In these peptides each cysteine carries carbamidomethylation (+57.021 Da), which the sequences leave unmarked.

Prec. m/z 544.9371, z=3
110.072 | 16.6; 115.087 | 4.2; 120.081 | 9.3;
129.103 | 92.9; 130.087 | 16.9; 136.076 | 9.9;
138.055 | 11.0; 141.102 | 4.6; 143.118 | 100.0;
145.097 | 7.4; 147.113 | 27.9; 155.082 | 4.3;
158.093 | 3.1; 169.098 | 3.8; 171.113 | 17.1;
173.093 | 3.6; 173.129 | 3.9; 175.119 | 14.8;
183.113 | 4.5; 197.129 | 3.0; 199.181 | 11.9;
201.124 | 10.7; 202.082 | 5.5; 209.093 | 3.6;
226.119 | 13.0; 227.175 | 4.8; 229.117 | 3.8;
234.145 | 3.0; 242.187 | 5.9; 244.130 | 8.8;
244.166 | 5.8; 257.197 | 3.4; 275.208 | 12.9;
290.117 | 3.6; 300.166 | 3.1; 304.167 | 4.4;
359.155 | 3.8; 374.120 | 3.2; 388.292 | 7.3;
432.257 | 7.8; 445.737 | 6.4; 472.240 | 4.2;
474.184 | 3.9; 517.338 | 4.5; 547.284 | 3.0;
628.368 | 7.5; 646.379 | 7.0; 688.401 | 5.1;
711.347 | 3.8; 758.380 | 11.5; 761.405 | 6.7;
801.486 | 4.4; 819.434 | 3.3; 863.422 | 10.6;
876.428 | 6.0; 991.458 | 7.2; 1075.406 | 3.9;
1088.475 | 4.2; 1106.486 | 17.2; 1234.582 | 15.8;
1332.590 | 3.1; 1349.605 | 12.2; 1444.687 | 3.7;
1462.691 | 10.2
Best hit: GLLDKDDDDEELKK
Estimated confidence: high
Other candidates: none
Mods: none | Elemental formula: C68H113N17O29 | Monoisotopic mass: 1631.7890 Da | Error: +0.3 ppm | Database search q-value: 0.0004 | Organism: Spodoptera frugiperda | Residues whose order the peaks leave open: G1-L2
Fragment assignments:
110.072 | 16.6 ?; 115.087 | 4.2 ?; 120.081 | 9.3 ?;
129.103 | 92.9 y1-H2O; 130.087 | 16.9 y1-NH3; 136.076 | 9.9 ?;
138.055 | 11.0 ?; 141.102 | 4.6 ?; 143.118 | 100.0 a2;
145.097 | 7.4 ?; 147.113 | 27.9 y1; 155.082 | 4.3 ?;
158.093 | 3.1 ?; 169.098 | 3.8 ?; 171.113 | 17.1 b2;
173.093 | 3.6 ?; 173.129 | 3.9 ?; 175.119 | 14.8 ?;
183.113 | 4.5 ?; 197.129 | 3.0 ?; 199.181 | 11.9 internal LL-CO;
201.124 | 10.7 internal LD-CO; 202.082 | 5.5 ?; 209.093 | 3.6 ?;
226.119 | 13.0 ?; 227.175 | 4.8 internal LL; 229.117 | 3.8 internal LD;
234.145 | 3.0 ?; 242.187 | 5.9 internal LK; 244.130 | 8.8 internal DK;
244.166 | 5.8 ?; 257.197 | 3.4 y2-H2O; 275.208 | 12.9 y2;
290.117 | 3.6 ?; 300.166 | 3.1 ?; 304.167 | 4.4 ?;
359.155 | 3.8 internal DKD; 374.120 | 3.2 internal DEE; 388.292 | 7.3 y3;
432.257 | 7.8 ?; 445.737 | 6.4 ?; 472.240 | 4.2 internal LDKD;
474.184 | 3.9 internal DKDD; 517.338 | 4.5 y4; 547.284 | 3.0 ?;
628.368 | 7.5 y5-H2O; 646.379 | 7.0 y5; 688.401 | 5.1 ?;
711.347 | 3.8 ?; 758.380 | 11.5 ?; 761.405 | 6.7 y6;
801.486 | 4.4 ?; 819.434 | 3.3 ?; 863.422 | 10.6 ?;
876.428 | 6.0 y7; 991.458 | 7.2 y8; 1075.406 | 3.9 ?;
1088.475 | 4.2 y9-H2O; 1106.486 | 17.2 y9; 1234.582 | 15.8 y10;
1332.590 | 3.1 y11-NH3; 1349.605 | 12.2 y11; 1444.687 | 3.7 y12-H2O;
1462.691 | 10.2 y12

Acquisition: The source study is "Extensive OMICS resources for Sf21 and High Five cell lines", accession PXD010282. The study covers Spodoptera frugiperda and Trichoplusia ni. Sample conditions: strain: Sf21; material: cells; extract: tryptic peptides, high pH reversed-phase prefractionated; method: MaxQuant Andromeda peak list, HCD FTMS. The peptides come from proteins digested with trypsin. Note that fragments of known charge are reported as if singly charged.